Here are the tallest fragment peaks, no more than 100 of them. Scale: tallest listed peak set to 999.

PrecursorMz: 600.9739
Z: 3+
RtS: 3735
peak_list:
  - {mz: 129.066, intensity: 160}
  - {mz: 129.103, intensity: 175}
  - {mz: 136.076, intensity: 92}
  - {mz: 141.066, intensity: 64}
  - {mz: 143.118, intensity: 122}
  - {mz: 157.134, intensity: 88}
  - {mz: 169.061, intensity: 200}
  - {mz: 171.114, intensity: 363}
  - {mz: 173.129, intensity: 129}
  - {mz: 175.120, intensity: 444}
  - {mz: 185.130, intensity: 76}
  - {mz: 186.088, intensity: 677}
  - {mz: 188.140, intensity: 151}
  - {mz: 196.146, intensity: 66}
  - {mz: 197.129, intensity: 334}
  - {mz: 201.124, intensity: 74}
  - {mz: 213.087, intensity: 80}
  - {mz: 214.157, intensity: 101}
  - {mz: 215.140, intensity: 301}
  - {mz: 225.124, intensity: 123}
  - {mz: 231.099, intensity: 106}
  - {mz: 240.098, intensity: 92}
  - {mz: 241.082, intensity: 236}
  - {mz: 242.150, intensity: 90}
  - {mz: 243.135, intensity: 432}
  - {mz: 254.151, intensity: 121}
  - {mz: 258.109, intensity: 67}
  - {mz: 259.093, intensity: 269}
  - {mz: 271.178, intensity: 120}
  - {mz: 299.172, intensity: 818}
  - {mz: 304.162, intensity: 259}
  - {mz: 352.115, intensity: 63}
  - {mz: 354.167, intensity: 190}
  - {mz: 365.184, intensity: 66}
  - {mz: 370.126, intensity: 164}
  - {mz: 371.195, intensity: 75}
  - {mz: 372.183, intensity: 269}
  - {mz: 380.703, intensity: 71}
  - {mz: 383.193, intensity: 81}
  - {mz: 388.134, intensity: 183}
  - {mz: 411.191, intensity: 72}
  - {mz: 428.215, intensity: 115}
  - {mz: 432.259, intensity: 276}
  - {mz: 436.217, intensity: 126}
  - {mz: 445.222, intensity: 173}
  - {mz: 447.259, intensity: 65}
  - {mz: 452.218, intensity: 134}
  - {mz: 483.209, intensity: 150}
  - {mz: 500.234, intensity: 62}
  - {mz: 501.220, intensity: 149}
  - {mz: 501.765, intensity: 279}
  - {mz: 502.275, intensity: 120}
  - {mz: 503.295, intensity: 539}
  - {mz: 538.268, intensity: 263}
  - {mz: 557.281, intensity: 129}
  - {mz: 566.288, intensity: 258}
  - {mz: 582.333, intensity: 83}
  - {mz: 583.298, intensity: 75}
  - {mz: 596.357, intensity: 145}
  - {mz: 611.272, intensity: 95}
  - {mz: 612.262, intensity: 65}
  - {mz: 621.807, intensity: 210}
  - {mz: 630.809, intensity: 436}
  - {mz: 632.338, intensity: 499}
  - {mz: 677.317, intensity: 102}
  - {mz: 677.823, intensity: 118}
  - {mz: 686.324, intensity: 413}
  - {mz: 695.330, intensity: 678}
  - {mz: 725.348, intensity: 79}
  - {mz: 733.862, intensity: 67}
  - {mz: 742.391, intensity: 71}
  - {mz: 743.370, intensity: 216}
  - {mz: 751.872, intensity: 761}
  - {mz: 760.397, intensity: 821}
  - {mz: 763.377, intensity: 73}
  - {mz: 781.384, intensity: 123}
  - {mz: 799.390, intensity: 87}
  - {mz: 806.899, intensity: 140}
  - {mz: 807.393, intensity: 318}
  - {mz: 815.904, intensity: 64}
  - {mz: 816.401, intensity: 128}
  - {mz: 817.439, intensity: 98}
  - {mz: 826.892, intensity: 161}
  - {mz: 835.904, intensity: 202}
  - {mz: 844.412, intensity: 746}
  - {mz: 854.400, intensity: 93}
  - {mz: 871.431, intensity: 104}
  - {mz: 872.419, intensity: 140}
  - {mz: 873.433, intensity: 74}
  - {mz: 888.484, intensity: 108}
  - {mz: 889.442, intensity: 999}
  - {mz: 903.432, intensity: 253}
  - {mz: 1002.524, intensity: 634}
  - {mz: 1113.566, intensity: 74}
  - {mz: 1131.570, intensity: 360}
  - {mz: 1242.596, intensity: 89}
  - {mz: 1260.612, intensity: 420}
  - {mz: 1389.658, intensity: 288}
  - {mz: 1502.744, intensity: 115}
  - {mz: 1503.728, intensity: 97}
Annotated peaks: 175.120 y1, 304.162 y2, 432.259 y3, 503.295 y4, 632.338 y5, 760.397 y6, 380.703 y6++, 889.442 y7, 445.222 y7++, 1002.524 y8, 501.765 y8++, 1131.570 y9, 566.288 y9++, 1260.612 y10, 630.809 y10++, 1389.658 y11, 695.330 y11++, 1502.744 y12, 751.872 y12++, 815.904 y13++, 844.412 y14++, 171.114 b2, 299.172 b3, 799.390 b7, 742.391 y6-H2O, 743.370 y6-NH3, 871.431 y7-H2O, 872.419 y7-NH3, 436.217 y7-H2O++, 1113.566 y9-H2O, 557.281 y9-H2O++, 1242.596 y10-H2O, 621.807 y10-H2O++, 686.324 y11-H2O++, 806.899 y13-H2O++, 807.393 y13-NH3++, 835.904 y14-NH3++, 143.118 a2, 271.178 a3, 186.088 int(GQ), 214.157 int(QL-CO), 215.140 int(LE-CO), 225.124 int(LE-H2O), 231.099 int(EE-CO), 240.098 int(EQ-H2O), 241.082 int(EE-H2O), 242.150 int(QL), 243.135 int(LE), 258.109 int(EQ), 259.093 int(EE), 370.126 int(EEQ(deam)-H2O), 371.195 int(QLE), 388.134 int(EEQ(deam)), 428.215 int(GQLE), 500.234 int(QLEE), 501.220 int(LEEQ(deam))
Candidate: IGQLEEQ(deam)LEQEAKER (confidence 0.99)
Molecular formula: C75H125N21O30; Theoretical neutral mass: 1799.8901 Da; Precursor error: +5.4 ppm; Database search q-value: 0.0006

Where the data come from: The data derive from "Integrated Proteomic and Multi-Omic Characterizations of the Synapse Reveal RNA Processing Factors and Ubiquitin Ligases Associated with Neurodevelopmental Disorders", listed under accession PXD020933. The study covers Homo sapiens and Mus musculus. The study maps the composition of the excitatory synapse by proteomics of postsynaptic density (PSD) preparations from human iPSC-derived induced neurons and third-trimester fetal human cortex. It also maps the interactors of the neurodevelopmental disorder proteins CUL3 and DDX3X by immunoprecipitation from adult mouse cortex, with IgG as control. Conditions of this sample: material: cortex; genotype: wild type; treatment: immunoprecipitation with anti-CUL3; time: adult; extract: immunoprecipitate. For digestion, trypsin was used. Instrument = Q Exactive; fragmentation = HCD.